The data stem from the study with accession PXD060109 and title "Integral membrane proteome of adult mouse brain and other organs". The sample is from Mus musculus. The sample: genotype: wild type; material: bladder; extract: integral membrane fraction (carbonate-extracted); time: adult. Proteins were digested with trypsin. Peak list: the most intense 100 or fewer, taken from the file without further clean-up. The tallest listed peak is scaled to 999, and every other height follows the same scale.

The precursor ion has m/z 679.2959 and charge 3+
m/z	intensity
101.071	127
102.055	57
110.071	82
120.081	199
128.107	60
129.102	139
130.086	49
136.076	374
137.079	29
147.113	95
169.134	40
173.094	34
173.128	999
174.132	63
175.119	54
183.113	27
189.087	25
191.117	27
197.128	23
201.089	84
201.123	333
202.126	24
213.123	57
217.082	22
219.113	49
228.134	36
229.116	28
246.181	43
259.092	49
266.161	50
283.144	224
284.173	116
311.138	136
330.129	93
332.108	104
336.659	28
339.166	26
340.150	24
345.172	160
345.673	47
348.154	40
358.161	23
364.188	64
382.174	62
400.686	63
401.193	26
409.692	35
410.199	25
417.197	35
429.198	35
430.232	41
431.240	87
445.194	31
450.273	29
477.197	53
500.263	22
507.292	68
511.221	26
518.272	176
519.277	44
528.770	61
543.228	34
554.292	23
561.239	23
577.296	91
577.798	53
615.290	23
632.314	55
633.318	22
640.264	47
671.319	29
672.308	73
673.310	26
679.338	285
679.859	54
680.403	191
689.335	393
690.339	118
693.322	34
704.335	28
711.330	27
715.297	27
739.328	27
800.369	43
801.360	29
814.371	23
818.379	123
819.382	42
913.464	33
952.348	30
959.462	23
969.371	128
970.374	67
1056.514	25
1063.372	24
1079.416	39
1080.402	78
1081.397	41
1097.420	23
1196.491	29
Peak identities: y1 +K 147.11 | y2 +H 284.17 | y3 +F 431.24 | y4 +S 518.27 | y5 +N 632.31 | y6 +G 689.34 | y6²⁺ 345.17 | y7 +E 818.38 | y7²⁺ 409.69 | y8 +C(triox) 969.37 | y9 +Q 1097.42 | y10 +V 1196.49 | b2 +TV 201.12 | b3 +Y 364.19 | b6 +FAE 711.33 | y1-H2O 129.10 | y1-NH3 130.09 | y2-H2O 266.16 | y4-H2O 500.26 | y5-NH3 615.29 | y6-H2O 671.32 | y6-NH3 672.31 | y6-NH3²⁺ 336.66 | y7-H2O 800.37 | y7-H2O²⁺ 400.69 | y8-NH3 952.35 | y9-H2O 1079.42 | y9-NH3 1080.40 | b2-H2O 183.11 | b6-H2O 693.32 | a2 173.13 | int. FA-CO 191.12 | int. FA 219.11 | int. VQ 228.13 | int. EV 229.12 | int. EE 259.09 | int. YF-CO 283.14 | int. YF 311.14 | int. AEE 330.13 | int. EEV-H2O 340.15 | int. FAE 348.15 | int. EEV 358.16 | int. YFA 382.17 | int. AEEV 429.20 | int. FAEE 477.20 | int. YFAE 511.22 | imm(Q) 101.07 | imm(E) 102.06 | imm(H) 110.07 | imm(F) 120.08 | imm(Y) 136.08 | imm(Y) isotope 137.08 | a2 isotope 174.13 | b2 isotope 202.13 | y6²⁺ isotope 345.67 | y4 isotope 519.28 | y5 isotope 633.32 | y6-NH3 isotope 673.31 | y6 isotope 690.34 | y7 isotope 819.38 | y8 isotope 970.37 | y9-NH3 isotope 1081.40
Best hit: TVYFAEEVQC(triox)EGNSFHK
Probability: 90%
Other candidates: -
Modified residues: trioxidation on C10 | Elemental formula: C88H126N22O32S | Error: +1.4 ppm | Bond coverage: 13 of 16 | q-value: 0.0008 | Protein match: Cysteine and glycine-rich protein 1 (Csrp1, P97315) | Protein positions: 16-32 | Organism: Mus musculus | Observed mass: 2034.866 Da | Residues whose order the peaks leave open: T1-V2, F4-E6